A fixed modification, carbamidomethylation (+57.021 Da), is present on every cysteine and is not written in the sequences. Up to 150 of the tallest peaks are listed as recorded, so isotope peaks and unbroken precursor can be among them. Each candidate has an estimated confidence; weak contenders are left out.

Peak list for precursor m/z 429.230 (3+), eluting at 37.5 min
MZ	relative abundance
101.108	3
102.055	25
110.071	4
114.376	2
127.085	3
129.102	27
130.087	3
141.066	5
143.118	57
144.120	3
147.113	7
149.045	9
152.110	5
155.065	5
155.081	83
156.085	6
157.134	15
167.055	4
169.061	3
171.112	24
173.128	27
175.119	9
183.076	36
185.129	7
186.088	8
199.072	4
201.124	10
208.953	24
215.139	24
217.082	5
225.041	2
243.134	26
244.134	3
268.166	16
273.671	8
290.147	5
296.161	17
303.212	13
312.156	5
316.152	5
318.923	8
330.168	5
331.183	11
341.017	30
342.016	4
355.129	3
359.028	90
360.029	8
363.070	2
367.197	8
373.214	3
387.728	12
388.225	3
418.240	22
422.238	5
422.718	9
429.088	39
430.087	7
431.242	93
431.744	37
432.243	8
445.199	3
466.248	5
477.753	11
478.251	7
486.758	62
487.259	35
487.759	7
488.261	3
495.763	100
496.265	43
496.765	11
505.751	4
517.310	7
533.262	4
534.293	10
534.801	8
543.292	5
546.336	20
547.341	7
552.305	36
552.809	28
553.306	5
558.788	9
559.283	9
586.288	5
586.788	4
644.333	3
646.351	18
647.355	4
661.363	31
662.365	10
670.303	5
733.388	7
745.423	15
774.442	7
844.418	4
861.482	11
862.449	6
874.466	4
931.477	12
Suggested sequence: [Gln->pyro-Glu]-QALESLDKDRK, 0.99
Mods: cyclisation to pyroglutamate on the N-terminus
Chemical formula: C54H92N16O20
Explained intensity: 65%
Backbone bonds with an ion: 9 of 10
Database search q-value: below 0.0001
Neutral mass: 1284.668 Da
Order taken from the database: Q1-A2
Explained peaks:
101.108	imm K
102.055	imm E
129.102	y1-H2O
130.087	y1-NH3
147.113	y1
152.110	y2++
155.081	a2
156.085	a2 isotope
157.134	int. AL-CO
173.128	int. SL-CO
183.076	b2
185.129	int. AL
199.072	int. ES-H2O
201.124	int. SL
215.139	int. LE-CO
217.082	int. ES
243.134	int. LE
244.134	int. LE isotope
268.166	a3
273.671	y4++
296.161	b3
303.212	y2
312.156	int. LES-H2O
316.152	int. SLD
330.168	int. LES
331.183	y5++
387.728	y6++
418.240	y3
422.238	y7-H2O++
431.242	y7++
431.744	y7++ isotope
432.243	y7++ 2nd isotope
486.758	y8-H2O++
487.259	y8-H2O++ isotope
487.759	y8-H2O++ 2nd isotope
488.261	y8-H2O++ 3rd isotope
495.763	y8++
496.265	y8++ isotope
496.765	y8++ 2nd isotope
543.292	y9-H2O++
546.336	y4
547.341	y4 isotope
552.305	y9++
552.809	y9++ isotope
553.306	y9++ 2nd isotope
644.333	y5-NH3
661.363	y5
662.365	y5 isotope
774.442	y6
861.482	y7
Another precursor seems to contribute: AVANGEVEVKDR (3+, m/z 429.56): b2 171.112, y1 175.119, y2 290.147, y4 517.310, y5 646.351, y6 745.423, y7 874.466, y8 931.477

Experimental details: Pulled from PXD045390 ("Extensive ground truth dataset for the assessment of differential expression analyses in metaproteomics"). Protease for the digest: trypsin. Run on Orbitrap Exploris 480, fragmented with HCD.